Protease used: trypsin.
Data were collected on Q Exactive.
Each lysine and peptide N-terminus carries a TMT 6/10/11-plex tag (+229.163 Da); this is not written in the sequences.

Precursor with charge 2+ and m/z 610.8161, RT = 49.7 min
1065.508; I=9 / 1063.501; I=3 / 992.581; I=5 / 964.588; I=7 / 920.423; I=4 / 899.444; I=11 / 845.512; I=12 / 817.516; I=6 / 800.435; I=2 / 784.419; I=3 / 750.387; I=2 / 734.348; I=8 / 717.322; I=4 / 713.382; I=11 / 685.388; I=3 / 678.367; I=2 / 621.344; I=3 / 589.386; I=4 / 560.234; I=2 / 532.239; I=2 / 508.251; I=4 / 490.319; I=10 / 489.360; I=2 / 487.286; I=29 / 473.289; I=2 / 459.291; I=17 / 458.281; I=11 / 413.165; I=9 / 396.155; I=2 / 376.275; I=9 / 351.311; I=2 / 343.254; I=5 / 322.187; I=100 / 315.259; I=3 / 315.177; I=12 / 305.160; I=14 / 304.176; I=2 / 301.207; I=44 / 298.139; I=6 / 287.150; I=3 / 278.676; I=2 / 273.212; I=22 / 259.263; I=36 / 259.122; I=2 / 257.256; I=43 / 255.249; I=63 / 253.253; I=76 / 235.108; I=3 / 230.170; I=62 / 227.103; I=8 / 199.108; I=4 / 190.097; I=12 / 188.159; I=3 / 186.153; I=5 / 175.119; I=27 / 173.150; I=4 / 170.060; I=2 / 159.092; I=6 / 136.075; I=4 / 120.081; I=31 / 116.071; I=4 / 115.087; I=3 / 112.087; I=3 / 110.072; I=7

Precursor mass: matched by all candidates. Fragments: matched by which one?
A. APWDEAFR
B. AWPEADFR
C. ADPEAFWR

The answer is B, AWPEADFR.

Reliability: 99%
Annotation:
175.119: y(1) +R
322.187: y(2) +F
508.251: y(4) +AD
734.348: y(6) +PE
920.423: y(7) +W
301.207: b(1) +A
487.286: b(2) +W
713.382: b(4) +PE
784.419: b(5) +A
899.444: b(6) +D
304.176: y(2)-H2O
305.160: y(2)-NH3
717.322: y(6)-NH3
273.212: a(1)
459.291: a(2)
685.388: a(4)
199.108: PE-CO internal
227.103: PE internal
298.139: PEA internal
413.165: PEAD internal
560.234: PEADF internal
112.087: immonium R-NH3
120.081: immonium F
159.092: immonium W
230.170: whole tag